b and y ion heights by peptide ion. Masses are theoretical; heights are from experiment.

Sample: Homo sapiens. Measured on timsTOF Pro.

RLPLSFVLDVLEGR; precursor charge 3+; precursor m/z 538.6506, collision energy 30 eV
  1140.678:60.1 b10
  1041.609:52.8 b9
  926.582:63.8 b8
  900.515:32.5 y8
  813.498:83.4 b7
  801.446:57.0 y7
  714.430:58.3 b6
  688.362:65.6 y6
  573.336:65.6 y5
  567.361:100.0 b5
  480.329:68.1 b4
  474.267:54.0 y4

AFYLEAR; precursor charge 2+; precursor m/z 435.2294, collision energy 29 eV
  798.414:26.0 y6
  651.346:100.0 y5
  488.283:40.3 y4
  375.199:49.2 y3
  246.156:54.7 y2

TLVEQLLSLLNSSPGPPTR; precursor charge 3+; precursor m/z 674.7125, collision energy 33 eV
  1025.537:35.8 y10
  997.593:8.7 b9
  912.453:41.0 y9
  884.509:13.5 b8
  798.410:57.7 y8
  797.477:46.7 b7
  711.378:17.9 y7
  684.393:10.9 b6
  624.346:34.5 y6
  571.309:41.5 b5
  527.294:15.3 y5
  470.272:29.7 y4
  314.207:36.3 b3
  235.640:100.0 y4++

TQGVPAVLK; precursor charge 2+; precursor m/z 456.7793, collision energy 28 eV
  811.504:60.7 y8
  683.445:70.7 y7
  626.424:30.7 y6
  554.293:50.7 b6
  527.355:94.3 y5
  483.256:53.6 b5
  430.302:52.1 y4
  359.265:76.4 y3
  287.135:72.1 b3
  230.114:100.0 b2

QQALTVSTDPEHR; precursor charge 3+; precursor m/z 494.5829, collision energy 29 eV
  1041.496:28.1 y9
  940.448:31.8 y8
  841.380:39.0 y7
  754.348:52.7 y6
  654.315:24.5 b12++
  653.300:27.8 y5
  542.293:27.8 b5
  538.273:100.0 y4
  521.252:44.0 y9++
  441.246:39.7 b4
  441.220:25.3 y3
  312.178:26.0 y2

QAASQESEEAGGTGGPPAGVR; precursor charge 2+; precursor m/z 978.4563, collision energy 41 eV
  1360.561:35.3 b15
  1145.471:21.8 b12
  1088.449:39.8 b11
  1031.428:56.4 b10
  996.522:82.7 y12
  960.391:34.6 b9
  925.485:42.8 y11
  710.394:56.4 y8
  653.373:58.6 y7
  615.273:38.4 b6
  596.352:100.0 y6
  358.172:18.8 b4

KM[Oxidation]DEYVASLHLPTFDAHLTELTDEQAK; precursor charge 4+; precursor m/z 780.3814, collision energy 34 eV
  1470.707:17.5 y13
  1303.635:3.8 b11
  1284.643:27.9 y11
  1265.120:30.0 b22++
  1218.624:34.2 y22++
  1169.090:30.4 y21++
  1147.584:37.1 y10
  1133.571:36.3 y20++
  1053.492:10.8 b9
  1034.500:31.7 y9
  1033.513:37.9 y18++
  986.467:33.3 b17++
  964.984:36.7 y17++
  940.408:40.0 b8
  933.452:21.3 y8
  917.938:37.1 b16++
  908.442:25.8 y16++
  882.419:41.7 b15++
  824.906:43.8 b14++
  804.410:47.1 y7
  782.339:18.8 b6
  735.857:70.8 y13++
  691.326:25.4 y6
  683.271:40.8 b5
  678.344:36.3 y12++
  652.321:100.0 b11++
  595.779:54.2 b10++
  475.251:24.6 y4

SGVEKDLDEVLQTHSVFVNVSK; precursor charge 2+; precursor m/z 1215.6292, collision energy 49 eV
  1358.743:50.0 y12
  1185.600:77.4 b11
  1117.600:92.1 y10
  1016.552:8.8 y9
  973.447:76.5 b9
  879.493:91.2 y8
  729.378:55.9 b7
  693.393:78.4 y6
  616.294:64.7 b6
  447.256:100.0 y4